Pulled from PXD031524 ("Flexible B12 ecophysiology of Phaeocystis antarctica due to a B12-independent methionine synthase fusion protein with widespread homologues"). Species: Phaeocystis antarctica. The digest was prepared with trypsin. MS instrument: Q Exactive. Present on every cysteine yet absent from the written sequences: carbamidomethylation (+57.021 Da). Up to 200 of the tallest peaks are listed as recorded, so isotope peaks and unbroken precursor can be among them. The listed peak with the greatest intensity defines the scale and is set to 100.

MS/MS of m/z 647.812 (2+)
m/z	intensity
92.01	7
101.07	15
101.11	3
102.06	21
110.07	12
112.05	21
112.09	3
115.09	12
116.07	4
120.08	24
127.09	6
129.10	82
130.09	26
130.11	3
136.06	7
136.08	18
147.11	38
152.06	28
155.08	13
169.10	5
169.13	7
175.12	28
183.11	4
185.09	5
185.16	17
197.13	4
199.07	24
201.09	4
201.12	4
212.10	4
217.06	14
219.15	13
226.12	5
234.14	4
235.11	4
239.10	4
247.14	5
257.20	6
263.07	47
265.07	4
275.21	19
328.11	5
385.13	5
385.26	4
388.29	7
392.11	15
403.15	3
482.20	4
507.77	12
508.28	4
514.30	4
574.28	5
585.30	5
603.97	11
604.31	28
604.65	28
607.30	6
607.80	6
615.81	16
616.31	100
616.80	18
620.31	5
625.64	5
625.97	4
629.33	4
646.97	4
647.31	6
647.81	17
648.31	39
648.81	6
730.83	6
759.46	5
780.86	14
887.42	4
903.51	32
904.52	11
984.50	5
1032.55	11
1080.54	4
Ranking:
1. M[Oxidation]DEGSEELLKK [confident]
Molecular formula: C53H91N13O22S; Matched intensity: 39%; Cleavages seen: 6 of 10; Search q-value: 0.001; Protein: ATP synthase subunit alpha (atpA, G9FIC2); Species: Phaeocystis antarctica; Measured neutral mass: 1293.609 Da; Residues the ladder does not order: M1-D2, G4-S5, E6-L8
Annotation: 147.11 y1, 275.21 y2, 388.29 y3, 759.46 y6, 903.51 y8, 1032.55 y9, 263.07 b2, 392.11 b3, 129.10 y1-18, 130.09 y1-17, 257.20 y2-18, 507.77 y9-18^2, 199.07 b2-64, 328.11 b3-64, 385.13 b4-64, 615.81 precursor-64^2, 647.81 precursor^2, 403.15 internal EGSE, 101.11 Imm-K, 102.06 Imm-E, 130.11 y1-18 iso1, 508.28 y9-18^2 iso1, 904.52 y8 iso1